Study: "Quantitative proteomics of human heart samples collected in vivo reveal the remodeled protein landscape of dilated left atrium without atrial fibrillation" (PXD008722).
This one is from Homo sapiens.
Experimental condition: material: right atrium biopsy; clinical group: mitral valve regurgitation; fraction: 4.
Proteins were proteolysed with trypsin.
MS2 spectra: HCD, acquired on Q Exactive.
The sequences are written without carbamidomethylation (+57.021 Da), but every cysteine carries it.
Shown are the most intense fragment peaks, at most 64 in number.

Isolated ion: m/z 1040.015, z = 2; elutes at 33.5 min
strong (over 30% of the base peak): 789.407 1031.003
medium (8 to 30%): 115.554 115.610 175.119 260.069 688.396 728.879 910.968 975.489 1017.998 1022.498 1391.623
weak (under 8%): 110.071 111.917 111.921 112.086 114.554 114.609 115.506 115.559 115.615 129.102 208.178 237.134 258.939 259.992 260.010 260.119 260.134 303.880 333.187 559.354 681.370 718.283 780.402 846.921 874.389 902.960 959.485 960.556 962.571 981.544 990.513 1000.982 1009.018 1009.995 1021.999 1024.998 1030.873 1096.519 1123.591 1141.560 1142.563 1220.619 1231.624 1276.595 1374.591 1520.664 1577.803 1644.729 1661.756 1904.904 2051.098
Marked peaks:
175.119	y1
333.187	y3
559.354	y5
688.396	y6
681.370	y12++
1577.803	y14
789.407	y14++
846.921	y15++
910.968	y16++
975.489	y17++
718.283	b6
1276.595	b11
1391.623	b12
1520.664	b13
1904.904	b17
1231.624	y11-NH3
780.402	y14-H2O++
1374.591	b12-NH3
1031.003	prec-H2O++
112.086	Imm-R-NH3
Call: EEKDSEITSTRDELLSAR
Estimated confidence: secure
Alternative assignments: n/a
Matched intensity: 57%; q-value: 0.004; Protein match: Sarcolemmal membrane-associated protein (SLMAP, Q14BN4); Taxon: Homo sapiens; Order not fixed by the main ion series: S5-E6, I7-R11, S16-A17